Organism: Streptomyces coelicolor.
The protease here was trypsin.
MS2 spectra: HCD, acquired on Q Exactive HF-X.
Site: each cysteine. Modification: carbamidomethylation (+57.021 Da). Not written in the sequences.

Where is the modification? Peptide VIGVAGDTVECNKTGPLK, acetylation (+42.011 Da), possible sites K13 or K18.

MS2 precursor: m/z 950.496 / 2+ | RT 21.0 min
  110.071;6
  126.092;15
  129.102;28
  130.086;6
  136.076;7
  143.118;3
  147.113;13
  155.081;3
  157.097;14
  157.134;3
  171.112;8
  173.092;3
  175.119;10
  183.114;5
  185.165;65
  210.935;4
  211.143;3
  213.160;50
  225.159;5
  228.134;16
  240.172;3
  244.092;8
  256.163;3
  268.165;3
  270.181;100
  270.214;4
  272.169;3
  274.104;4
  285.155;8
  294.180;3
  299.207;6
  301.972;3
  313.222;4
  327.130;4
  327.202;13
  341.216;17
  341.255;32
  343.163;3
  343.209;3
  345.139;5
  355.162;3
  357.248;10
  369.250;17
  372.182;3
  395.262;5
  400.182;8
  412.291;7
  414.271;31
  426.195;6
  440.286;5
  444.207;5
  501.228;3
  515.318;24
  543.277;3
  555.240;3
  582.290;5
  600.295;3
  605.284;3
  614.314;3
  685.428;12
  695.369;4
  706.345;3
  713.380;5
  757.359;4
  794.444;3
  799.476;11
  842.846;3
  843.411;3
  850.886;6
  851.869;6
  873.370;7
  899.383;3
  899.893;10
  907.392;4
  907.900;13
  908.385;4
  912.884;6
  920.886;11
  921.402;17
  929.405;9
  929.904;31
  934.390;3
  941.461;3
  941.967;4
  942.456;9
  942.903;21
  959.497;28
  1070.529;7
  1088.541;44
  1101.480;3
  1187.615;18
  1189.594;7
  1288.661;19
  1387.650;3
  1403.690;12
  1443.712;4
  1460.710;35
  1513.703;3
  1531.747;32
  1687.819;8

Localized to K13: VIGVAGDTVECNK[Acetyl]TGPLK. On the basis of y1 at 147.113, y4 at 414.271 and y5 at 515.318, the site that fits is K13, not K18.

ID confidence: 0.99
Peak identities: 126.092 (imm. K(ac)-NH3) | 129.102 (y1-H2O) | 130.086 (y1-NH3) | 143.118 (imm. K(ac)) | 147.113 (y1) | 155.081 (internal-GP) | 157.097 (internal-GV) | 171.112 (internal-IG) | 185.165 (a2) | 211.143 (internal-PL) | 213.160 (b2) | 228.134 (internal-GVA) | 244.092 (internal-AGD) | 268.165 (internal-GPL) | 270.181 (b3) | 274.104 (internal-GDT) | 285.155 (internal-NK[Acetyl]) | 341.216 (internal-IGVA) | 341.255 (a4) | 343.163 (internal-VAGD) | 345.139 (internal-AGDT) | 357.248 (y3) | 369.250 (b4) | 412.291 (a5) | 414.271 (y4) | 440.286 (b5) | 515.318 (y5) | 685.428 (y6) | 695.369 (b8-H2O) | 713.380 (b8) | 757.359 (y14-H2O 2+) | 794.444 (b9-H2O) | 799.476 (y7) | 941.967 (p-NH3 2+) | 942.456 (y8-NH3) | 959.497 (y8) | 1070.529 (y9-H2O) | 1088.541 (y9) | 1187.615 (y10) | 1288.661 (y11) | 1403.690 (y12) | 1460.710 (y13) | 1513.703 (y14-H2O) | 1531.747 (y14) | 1687.819 (y16)